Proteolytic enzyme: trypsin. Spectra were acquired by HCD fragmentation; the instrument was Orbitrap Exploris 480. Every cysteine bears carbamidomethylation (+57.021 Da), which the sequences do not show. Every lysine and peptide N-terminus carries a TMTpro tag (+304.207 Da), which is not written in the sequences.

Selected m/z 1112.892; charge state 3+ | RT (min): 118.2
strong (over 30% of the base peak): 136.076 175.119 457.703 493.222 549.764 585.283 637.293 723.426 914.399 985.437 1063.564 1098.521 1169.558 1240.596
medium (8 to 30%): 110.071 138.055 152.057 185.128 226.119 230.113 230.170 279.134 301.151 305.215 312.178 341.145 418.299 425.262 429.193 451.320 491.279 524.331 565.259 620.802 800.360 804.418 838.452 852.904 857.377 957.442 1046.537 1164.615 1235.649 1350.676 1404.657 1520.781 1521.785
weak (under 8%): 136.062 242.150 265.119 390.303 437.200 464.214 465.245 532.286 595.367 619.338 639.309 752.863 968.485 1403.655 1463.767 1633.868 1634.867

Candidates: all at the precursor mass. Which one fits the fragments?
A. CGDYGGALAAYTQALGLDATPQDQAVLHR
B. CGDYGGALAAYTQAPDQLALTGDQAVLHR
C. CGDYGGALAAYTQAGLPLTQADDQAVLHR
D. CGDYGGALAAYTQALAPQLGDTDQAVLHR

A, namely CGDYGGALAAYTQALGLDATPQDQAVLHR.

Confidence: 0.99
Fragment assignments: {"imm. H": 110.07, "imm. Y": 136.08, "y1": 175.12, "internal-AL": 185.13, "internal-PQ": 226.12, "internal-TQ": 230.11, "internal-GAL": 242.15, "internal-YT": 265.12, "internal-TQA": 301.15, "tag ion": 305.22, "y2": 312.18, "internal-PQD": 341.15, "y3": 425.26, "internal-AYTQ": 464.21, "b1": 465.25, "y4": 524.33, "y9++": 532.29, "y5": 595.37, "b3": 637.29, "internal-PQDQAV": 639.31, "y6": 723.43, "b4": 800.36, "y7": 838.45, "b5": 857.38, "b6": 914.40, "a7": 957.44, "b7": 985.44, "y9-NH3": 1046.54, "y9": 1063.56, "b8": 1098.52, "y10": 1164.62, "b9": 1169.56, "y11": 1235.65, "b10": 1240.60, "y12": 1350.68, "b11": 1403.66, "b11 M+1": 1404.66, "y13": 1463.77, "y14": 1520.78, "y14 M+1": 1521.79, "y15": 1633.87, "y15 M+1": 1634.87}